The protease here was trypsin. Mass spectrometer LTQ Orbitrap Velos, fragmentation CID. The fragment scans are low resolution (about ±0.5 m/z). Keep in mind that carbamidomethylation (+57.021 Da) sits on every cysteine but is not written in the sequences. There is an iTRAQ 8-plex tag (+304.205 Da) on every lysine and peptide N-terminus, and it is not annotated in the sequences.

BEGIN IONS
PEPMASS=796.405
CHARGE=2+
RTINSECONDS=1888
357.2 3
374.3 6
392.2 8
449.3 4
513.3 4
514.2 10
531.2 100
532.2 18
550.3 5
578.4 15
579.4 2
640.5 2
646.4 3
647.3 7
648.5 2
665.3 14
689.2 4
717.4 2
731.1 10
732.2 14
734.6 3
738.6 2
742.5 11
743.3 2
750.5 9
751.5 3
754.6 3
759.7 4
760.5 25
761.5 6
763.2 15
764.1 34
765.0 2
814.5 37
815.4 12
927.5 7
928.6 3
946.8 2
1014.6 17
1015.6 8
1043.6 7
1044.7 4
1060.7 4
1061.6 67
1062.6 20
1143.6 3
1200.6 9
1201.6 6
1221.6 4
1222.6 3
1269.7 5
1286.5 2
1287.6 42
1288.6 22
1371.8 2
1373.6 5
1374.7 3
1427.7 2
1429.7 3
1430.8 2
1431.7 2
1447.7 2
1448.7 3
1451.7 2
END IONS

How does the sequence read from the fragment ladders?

The precursor ion (m/z 796.405, charge 2+) has a neutral mass of 1590.795 Da.

Reading from the C-terminal end, the y series starts at water plus a proton (19.018):
y(n) 531.2: +512.2 = a gap, left open
y(n) 646.4: +115.2 = D
y(n) 717.4: +71.0 = A
y(n) 814.5: +97.1 = P
y(n) 927.5: +113.0 = L/I
y(n) 1014.6: +87.1 = S
y(n) 1143.6: +129.0 = E
y(n) 1200.6: +57.0 = G
How far from the last y ion to MH+? 391.2 = S with the terminal +304.21

From a start of one proton (1.007), the b ions read from the N-terminal end:
b1 392.2: +391.2 = S with the terminal +304.21
b2 449.3: +57.1 = G
b3 578.4: +129.1 = E
b4 665.3: +86.9 = S
b(n) 1061.6: +396.3 = a gap, left open
b(n) 1221.6: +160.0 = C(+57.02)
Whole peptide (MH+, less water) minus the last b ion: 352.2 = a gap, left open

These steps get as far as SGESLPADC<352.2>, leaving the gaps open. Any L could be I.

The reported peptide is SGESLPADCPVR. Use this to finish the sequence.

Gap 352.2 -> PVR (352.222)
Peptide mass: 1590.798 Da (calculated).

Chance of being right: 99%
Peak labels: 531.2 -> y4+; 1061.6 -> b8+; 814.5 -> y7+; 760.5 -> b5-H2O+; 1062.6 -> b8+ isotope; 532.2 -> y4+ isotope; 1014.6 -> y9+; 578.4 -> b3+; 665.3 -> b4+; 815.4 -> y7+ isotope; 514.2 -> y4-NH3+; 750.5 -> a5+; 1200.6 -> y11+; 1015.6 -> y9+ isotope; 392.2 -> b1+; 1043.6 -> b8-H2O+; 647.3 -> b4-H2O+; 927.5 -> y8+; 761.5 -> b5-H2O+ isotope; 1201.6 -> y11+ isotope; 550.3 -> a3+; 513.3 -> y4-H2O+; 1221.6 -> b9+; 1044.7 -> b8-H2O+ isotope; 449.3 -> b2+; 646.4 -> y5+; 1222.6 -> b9+ isotope; 1143.6 -> y10+; 579.4 -> b3+ isotope; 648.5 -> b4-H2O+ isotope; 717.4 -> y6+